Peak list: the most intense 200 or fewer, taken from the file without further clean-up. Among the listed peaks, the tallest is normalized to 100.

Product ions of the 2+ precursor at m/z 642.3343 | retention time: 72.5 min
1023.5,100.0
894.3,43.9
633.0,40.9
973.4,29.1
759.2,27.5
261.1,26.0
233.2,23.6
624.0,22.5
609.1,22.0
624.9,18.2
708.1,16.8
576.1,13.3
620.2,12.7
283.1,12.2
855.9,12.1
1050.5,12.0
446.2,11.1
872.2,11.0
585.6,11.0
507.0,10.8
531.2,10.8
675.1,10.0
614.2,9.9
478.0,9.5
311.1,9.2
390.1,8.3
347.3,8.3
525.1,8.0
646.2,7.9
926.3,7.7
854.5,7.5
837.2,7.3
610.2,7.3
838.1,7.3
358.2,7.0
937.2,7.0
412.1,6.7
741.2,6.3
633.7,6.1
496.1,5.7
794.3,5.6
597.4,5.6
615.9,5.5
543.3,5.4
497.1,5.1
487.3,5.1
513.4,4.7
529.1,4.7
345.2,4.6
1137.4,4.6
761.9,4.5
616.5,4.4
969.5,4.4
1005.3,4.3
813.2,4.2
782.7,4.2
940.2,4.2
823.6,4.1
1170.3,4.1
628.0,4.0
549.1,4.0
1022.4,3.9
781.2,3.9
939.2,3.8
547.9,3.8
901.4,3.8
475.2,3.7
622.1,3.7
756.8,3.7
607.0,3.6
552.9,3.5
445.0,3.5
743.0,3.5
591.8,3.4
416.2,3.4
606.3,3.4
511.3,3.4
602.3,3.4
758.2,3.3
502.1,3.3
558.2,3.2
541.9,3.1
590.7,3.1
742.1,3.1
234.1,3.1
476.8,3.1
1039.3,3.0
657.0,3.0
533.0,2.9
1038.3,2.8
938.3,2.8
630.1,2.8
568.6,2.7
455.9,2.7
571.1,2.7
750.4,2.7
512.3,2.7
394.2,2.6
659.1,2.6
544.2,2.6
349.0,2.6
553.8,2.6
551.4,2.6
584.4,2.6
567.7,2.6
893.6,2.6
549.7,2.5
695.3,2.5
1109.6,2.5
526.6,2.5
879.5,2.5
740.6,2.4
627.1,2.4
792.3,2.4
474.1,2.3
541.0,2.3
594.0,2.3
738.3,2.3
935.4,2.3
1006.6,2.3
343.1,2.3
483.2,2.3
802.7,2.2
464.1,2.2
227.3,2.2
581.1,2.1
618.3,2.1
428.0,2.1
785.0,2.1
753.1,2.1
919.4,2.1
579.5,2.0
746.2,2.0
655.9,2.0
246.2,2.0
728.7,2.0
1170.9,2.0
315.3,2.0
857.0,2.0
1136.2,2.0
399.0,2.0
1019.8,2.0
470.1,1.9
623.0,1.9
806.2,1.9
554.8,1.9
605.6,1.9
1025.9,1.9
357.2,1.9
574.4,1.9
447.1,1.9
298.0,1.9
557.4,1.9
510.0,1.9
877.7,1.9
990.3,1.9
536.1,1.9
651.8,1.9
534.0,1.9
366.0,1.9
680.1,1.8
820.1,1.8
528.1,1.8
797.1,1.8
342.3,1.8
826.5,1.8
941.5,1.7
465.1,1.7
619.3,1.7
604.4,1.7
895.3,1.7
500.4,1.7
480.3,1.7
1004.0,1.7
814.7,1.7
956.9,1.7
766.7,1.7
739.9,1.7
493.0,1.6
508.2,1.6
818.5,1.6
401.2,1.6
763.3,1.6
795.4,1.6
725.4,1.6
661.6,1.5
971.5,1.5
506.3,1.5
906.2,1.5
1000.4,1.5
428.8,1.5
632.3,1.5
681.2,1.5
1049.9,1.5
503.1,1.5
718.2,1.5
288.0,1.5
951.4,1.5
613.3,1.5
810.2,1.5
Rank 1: FYTLIDDAVAR
How sure: 99%
Alternative assignments: none in contention
Modifications: none | Formula: C59H90N14O18 | Monoisotopic mass: 1282.6558 Da | Error: -1.3 ppm | Cleavages seen: 8 of 10 | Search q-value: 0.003 | Termini: one end was not made by the enzyme | Residues the ladder does not order: F1-Y2, V9-A10
Assignments:
ion	m/z
p-18^2	633.0
y9	973.4
y7	759.2
b5-18	620.2
a2	283.1
y8	872.2
b4-18	507.0
y5	531.2
b2	311.1
b4	525.1
y6	646.2
b3	412.1
y3	345.2
y4	416.2
b3-18	394.2
b10	1109.6
b4-18 13C	508.2

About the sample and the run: The protease used was trypsin. Instrument: Orbitrap Fusion Lumos; fragmentation: CID. Expect fragment mass errors of up to 0.5 m/z.